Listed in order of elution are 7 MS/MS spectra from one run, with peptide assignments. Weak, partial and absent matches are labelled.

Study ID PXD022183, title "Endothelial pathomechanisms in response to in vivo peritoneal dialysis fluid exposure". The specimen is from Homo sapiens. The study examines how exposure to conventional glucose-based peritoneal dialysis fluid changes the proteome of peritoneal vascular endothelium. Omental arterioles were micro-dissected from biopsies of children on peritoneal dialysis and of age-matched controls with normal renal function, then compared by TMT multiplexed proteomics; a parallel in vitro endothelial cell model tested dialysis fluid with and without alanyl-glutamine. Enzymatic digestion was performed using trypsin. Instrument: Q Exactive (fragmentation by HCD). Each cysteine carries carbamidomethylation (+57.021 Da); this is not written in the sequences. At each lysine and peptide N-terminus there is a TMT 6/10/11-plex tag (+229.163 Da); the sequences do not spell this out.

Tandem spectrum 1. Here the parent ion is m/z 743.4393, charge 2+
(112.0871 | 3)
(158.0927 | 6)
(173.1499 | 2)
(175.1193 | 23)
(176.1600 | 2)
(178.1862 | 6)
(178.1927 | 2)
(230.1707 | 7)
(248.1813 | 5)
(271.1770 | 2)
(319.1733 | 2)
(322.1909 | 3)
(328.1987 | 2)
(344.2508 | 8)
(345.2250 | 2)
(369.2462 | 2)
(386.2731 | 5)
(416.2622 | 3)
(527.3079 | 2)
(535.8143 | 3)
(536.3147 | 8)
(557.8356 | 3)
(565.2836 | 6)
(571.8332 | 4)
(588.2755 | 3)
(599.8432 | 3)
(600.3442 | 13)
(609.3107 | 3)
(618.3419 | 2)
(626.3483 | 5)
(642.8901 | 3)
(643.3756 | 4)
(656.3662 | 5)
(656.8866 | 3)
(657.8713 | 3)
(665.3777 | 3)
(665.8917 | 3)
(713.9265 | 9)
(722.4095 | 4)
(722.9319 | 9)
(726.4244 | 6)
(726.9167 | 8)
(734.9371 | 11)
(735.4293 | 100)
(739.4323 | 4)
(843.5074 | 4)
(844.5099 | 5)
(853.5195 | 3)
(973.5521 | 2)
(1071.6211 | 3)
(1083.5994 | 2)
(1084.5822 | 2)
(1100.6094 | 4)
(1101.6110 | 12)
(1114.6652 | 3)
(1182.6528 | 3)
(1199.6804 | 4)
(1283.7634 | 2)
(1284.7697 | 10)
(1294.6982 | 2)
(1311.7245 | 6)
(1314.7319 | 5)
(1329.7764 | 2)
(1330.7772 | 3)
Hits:
1. RQEILSNAGLR (99%)
Modifications: only the fixed ones | Precursor mass error: +1.0 ppm | Protein: Probable bifunctional dTTP/UTP pyrophosphatase/methyltransferase protein (ASMTL, O95671) | Residues: 24-34 | Observed mass: 1484.864 Da | Order not fixed by the main ion series: Q2-E3, I4-N7
Peak assignments: 112.0871 -> R-NH3 immonium, 158.0927 -> y1-NH3, 175.1193 -> y1, 230.1707 -> cleaved tag, 271.1770 -> y2-NH3, 328.1987 -> y3-NH3, 345.2250 -> y3, 386.2731 -> b1, 416.2622 -> y4, 535.8143 -> b7^2, 599.8432 -> b9^2, 626.3483 -> b3-NH3, 643.3756 -> b3, 739.4323 -> b4-NH3, 843.5074 -> y8, 1100.6094 -> y10

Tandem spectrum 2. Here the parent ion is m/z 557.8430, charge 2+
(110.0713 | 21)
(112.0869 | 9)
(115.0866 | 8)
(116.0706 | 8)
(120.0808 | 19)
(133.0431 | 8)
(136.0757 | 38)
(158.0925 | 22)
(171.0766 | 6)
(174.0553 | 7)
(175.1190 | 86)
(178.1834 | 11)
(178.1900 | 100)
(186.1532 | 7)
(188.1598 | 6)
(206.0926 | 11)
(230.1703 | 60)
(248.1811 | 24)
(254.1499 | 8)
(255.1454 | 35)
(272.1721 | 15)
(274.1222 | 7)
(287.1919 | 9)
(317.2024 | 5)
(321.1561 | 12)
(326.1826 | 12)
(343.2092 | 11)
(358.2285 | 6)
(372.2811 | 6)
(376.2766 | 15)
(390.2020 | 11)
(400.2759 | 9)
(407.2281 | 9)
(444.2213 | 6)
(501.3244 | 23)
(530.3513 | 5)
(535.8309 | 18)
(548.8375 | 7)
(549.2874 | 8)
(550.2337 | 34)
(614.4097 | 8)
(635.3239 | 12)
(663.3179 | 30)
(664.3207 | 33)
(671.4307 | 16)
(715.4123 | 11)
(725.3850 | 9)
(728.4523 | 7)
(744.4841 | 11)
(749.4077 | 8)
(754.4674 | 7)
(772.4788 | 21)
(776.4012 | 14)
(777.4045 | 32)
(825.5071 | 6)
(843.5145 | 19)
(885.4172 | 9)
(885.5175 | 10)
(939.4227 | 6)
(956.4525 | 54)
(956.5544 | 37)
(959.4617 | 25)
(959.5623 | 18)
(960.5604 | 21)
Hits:
1. GLTLGTAPR (99%)
Modifications: only the fixed ones | Precursor mass error: +0.5 ppm | Protein: Methionine-R-sulfoxide reductase B2, mitochondrial (MSRB2, Q9Y3D2) | Residues: 10-18 | Observed mass: 1113.671 Da | Order not fixed by the main ion series: none
Peak assignments: 112.0869 -> R-NH3 immonium, 158.0925 -> y1-NH3, 175.1190 -> y1, 230.1703 -> cleaved tag, 255.1454 -> y2-NH3, 272.1721 -> y2, 287.1919 -> b1, 326.1826 -> y3-NH3, 343.2092 -> y3, 372.2811 -> a2, 400.2759 -> b2, 501.3244 -> b3, 548.8375 -> parent-H2O^2, 614.4097 -> b4, 671.4307 -> b5, 715.4123 -> y7, 744.4841 -> a6, 754.4674 -> b6-H2O, 772.4788 -> b6, 825.5071 -> b7-H2O, 843.5145 -> b7

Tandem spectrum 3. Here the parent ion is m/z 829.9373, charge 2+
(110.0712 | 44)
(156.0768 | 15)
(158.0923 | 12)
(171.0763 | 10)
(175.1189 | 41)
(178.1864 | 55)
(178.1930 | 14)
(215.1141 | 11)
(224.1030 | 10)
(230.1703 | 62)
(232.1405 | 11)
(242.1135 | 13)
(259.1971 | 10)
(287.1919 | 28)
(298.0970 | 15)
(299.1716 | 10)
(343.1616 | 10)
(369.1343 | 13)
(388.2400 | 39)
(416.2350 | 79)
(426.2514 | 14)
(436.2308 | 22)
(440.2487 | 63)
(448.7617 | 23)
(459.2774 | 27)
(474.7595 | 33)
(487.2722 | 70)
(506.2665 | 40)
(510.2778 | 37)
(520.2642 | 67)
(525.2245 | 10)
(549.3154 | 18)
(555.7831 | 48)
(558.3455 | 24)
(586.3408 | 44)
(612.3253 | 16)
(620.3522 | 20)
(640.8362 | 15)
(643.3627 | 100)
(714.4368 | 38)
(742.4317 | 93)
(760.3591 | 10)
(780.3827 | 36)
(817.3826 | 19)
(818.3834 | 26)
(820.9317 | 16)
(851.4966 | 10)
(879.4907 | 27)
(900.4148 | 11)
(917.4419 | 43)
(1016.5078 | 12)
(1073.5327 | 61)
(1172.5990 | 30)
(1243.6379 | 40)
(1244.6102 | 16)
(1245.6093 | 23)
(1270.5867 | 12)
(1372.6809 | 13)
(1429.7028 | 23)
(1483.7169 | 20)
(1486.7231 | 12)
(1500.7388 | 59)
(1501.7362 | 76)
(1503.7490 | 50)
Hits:
1. GEAVGVHCALGFGR (99%)
Modifications: only the fixed ones | Precursor mass error: +2.3 ppm | Protein: Dual specificity protein phosphatase 23 (DUSP23, Q9BVJ7) | Residues: 88-101 | Observed mass: 1657.860 Da | Order not fixed by the main ion series: none
Peak assignments: 110.0712 -> H immonium, 158.0923 -> y1-NH3, 175.1189 -> y1, 215.1141 -> y2-NH3, 230.1703 -> cleaved tag, 232.1405 -> y2, 259.1971 -> a1, 287.1919 -> b1, 298.0970 -> int HC, 369.1343 -> int HCA, 388.2400 -> a2, 416.2350 -> b2, 436.2308 -> y4, 440.2487 -> b7^2, 459.2774 -> a3, 487.2722 -> b3, 520.2642 -> b8^2, 549.3154 -> y5, 555.7831 -> b9^2, 558.3455 -> a4, 586.3408 -> b4, 612.3253 -> b10^2, 620.3522 -> y6, 640.8362 -> b11^2, 643.3627 -> b5, 714.4368 -> a6, 742.4317 -> b6, 780.3827 -> y7, 820.9317 -> parent-H2O^2, 851.4966 -> a7, 879.4907 -> b7, 900.4148 -> y8-NH3, 917.4419 -> y8, 1016.5078 -> y9, 1073.5327 -> y10, 1172.5990 -> y11, 1243.6379 -> y12, 1372.6809 -> y13

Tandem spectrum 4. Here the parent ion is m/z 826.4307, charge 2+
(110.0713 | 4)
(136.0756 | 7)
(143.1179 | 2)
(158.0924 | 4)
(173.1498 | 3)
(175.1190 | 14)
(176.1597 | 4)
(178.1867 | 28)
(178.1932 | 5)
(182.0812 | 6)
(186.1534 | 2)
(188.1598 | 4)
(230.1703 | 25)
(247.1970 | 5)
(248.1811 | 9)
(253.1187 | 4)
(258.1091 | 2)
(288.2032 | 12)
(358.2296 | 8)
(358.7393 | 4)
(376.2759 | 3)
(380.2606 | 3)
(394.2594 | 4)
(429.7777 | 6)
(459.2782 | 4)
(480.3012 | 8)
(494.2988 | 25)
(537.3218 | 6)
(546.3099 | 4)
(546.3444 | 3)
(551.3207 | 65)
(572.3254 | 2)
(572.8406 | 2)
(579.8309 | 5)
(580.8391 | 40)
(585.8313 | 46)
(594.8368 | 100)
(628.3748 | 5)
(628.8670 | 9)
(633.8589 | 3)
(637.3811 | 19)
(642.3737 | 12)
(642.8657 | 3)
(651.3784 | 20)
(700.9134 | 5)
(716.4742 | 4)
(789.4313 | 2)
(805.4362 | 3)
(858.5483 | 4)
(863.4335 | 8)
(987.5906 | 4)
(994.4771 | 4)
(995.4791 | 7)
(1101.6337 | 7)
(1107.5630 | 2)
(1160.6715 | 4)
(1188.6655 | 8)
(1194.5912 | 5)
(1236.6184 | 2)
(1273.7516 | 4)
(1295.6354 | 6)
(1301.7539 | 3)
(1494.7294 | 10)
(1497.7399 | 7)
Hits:
1. QTSSTEMLQEIR (90%)
Modifications: only the fixed ones | Precursor mass error: +1.1 ppm | Protein: Ras and Rab interactor 3 (RIN3, Q8TB24) | Residues: 634-645 | Observed mass: 1650.847 Da | Order not fixed by the main ion series: S4-E6, Q9-E10
Peak assignments: 158.0924 -> y1-NH3, 175.1190 -> y1, 230.1703 -> cleaved tag, 288.2032 -> y2, 358.2296 -> b1, 459.2782 -> b2, 546.3099 -> b3, 789.4313 -> y6, 863.4335 -> b6, 994.4771 -> b7, 1107.5630 -> b8

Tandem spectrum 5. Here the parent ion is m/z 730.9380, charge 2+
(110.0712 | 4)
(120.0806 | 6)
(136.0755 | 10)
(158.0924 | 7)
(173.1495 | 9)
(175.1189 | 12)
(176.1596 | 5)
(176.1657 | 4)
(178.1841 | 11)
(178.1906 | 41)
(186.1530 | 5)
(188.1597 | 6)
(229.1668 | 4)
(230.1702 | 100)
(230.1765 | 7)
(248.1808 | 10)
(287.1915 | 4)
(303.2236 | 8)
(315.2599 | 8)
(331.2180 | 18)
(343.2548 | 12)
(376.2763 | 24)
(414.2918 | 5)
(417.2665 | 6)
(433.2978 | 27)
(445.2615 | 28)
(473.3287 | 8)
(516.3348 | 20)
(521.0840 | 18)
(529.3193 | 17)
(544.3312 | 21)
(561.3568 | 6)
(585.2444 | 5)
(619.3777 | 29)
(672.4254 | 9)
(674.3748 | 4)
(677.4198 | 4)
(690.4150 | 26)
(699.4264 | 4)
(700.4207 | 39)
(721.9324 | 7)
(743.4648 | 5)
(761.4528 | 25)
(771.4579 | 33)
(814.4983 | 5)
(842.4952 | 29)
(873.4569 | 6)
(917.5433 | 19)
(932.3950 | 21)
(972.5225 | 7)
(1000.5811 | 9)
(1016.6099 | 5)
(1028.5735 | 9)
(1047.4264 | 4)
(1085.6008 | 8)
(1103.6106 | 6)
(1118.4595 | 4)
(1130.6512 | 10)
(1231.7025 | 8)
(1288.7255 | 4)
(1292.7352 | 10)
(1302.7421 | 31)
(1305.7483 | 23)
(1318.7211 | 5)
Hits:
1. LEGGESAVLK (70%)
2. LITEDVQGK (5%)
More than one peptide fits the precursor and some of the fragments.
Observed mass: 1459.861 Da
Peak assignments (best match): 230.1702 -> cleaved tag, 315.2599 -> a1, 343.2548 -> b1, 376.2763 -> y1, 529.3193 -> b3, 721.9324 -> parent-H2O^2, 873.4569 -> b7, 972.5225 -> b8, 1085.6008 -> b9

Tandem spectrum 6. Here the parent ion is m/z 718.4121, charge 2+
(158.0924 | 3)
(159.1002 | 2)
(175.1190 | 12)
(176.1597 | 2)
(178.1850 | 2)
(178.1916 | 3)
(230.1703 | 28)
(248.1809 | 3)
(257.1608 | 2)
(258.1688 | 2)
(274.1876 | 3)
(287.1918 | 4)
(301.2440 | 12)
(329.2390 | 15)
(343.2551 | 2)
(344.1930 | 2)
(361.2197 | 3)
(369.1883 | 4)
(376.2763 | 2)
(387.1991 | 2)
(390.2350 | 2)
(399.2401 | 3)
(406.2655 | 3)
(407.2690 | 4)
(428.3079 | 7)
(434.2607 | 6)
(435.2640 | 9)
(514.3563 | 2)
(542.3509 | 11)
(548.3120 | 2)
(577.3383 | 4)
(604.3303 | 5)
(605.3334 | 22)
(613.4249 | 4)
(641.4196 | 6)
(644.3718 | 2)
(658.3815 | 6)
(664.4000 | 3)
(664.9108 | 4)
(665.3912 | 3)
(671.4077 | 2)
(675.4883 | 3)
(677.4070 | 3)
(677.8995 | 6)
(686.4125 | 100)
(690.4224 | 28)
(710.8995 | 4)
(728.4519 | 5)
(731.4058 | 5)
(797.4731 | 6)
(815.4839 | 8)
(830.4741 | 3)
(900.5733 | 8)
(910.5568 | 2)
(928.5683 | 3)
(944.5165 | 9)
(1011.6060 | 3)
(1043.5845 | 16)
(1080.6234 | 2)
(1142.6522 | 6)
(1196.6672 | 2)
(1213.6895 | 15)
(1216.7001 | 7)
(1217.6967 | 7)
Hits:
1. VVNVSSIM(+15.99)SVR (99%)
Modifications: oxidation on M8 | Precursor mass error: +2.0 ppm | Protein: Carbonyl reductase [NADPH] 1 (CBR1, P16152) | Residues: 135-145 | Observed mass: 1434.810 Da | Order not fixed by the main ion series: none
Peak assignments: 158.0924 -> y1-NH3, 175.1190 -> y1, 230.1703 -> cleaved tag, 257.1608 -> y2-NH3, 274.1876 -> y2, 301.2440 -> a1, 329.2390 -> b1, 344.1930 -> y3-NH3, 361.2197 -> y3, 428.3079 -> b2, 514.3563 -> a3, 542.3509 -> b3, 613.4249 -> a4, 641.4196 -> b4, 644.3718 -> y6-CH4SO, 686.4125 -> parent-CH4SO^2, 728.4519 -> b5, 731.4058 -> y7-CH4SO, 797.4731 -> b6-H2O, 815.4839 -> b6, 830.4741 -> y8-CH4SO, 900.5733 -> a7, 910.5568 -> b7-H2O, 928.5683 -> b7, 944.5165 -> y9-CH4SO, 1011.6060 -> b8-CH4SO, 1043.5845 -> y10-CH4SO

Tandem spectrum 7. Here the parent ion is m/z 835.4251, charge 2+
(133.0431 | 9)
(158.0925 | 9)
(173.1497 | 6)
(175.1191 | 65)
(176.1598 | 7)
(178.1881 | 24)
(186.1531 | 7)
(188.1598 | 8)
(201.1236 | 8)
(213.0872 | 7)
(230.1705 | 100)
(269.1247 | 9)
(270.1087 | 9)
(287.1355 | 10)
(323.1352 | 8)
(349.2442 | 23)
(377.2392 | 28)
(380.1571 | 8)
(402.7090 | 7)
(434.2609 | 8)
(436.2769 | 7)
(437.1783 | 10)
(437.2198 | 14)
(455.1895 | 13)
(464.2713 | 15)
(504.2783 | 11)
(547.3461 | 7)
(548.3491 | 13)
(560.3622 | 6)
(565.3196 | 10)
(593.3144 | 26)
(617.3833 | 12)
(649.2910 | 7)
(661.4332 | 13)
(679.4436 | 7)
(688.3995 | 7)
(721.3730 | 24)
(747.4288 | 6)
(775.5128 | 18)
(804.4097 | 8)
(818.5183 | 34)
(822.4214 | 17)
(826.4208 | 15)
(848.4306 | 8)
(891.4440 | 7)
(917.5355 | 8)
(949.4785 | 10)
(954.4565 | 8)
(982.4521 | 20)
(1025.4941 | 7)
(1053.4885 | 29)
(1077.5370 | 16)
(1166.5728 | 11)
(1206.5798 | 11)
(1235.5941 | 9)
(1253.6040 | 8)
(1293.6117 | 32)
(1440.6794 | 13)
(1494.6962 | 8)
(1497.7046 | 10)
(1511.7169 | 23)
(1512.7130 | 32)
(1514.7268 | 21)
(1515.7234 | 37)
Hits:
1. FSEQTCALSLER (99%)
Modifications: only the fixed ones | Precursor mass error: +0.7 ppm | Protein: Butyrophilin-like protein 9 (BTNL9, Q6UXG8) | Residues: 367-378 | Observed mass: 1668.836 Da | Order not fixed by the main ion series: L10-E11
Peak assignments: 133.0431 -> C(cam) immonium, 158.0925 -> y1-NH3, 175.1191 -> y1, 201.1236 -> int LS, 230.1705 -> cleaved tag, 287.1355 -> y2-NH3, 349.2442 -> a1, 377.2392 -> b1, 436.2769 -> a2, 464.2713 -> b2, 504.2783 -> y4, 565.3196 -> a3, 593.3144 -> b3, 688.3995 -> y6, 721.3730 -> b4, 804.4097 -> b5-H2O, 822.4214 -> b5, 826.4208 -> parent-H2O^2, 848.4306 -> y7, 949.4785 -> y8, 954.4565 -> a6, 982.4521 -> b6, 1025.4941 -> a7, 1053.4885 -> b7, 1077.5370 -> y9, 1166.5728 -> b8, 1206.5798 -> y10, 1235.5941 -> b9-H2O, 1253.6040 -> b9, 1293.6117 -> y11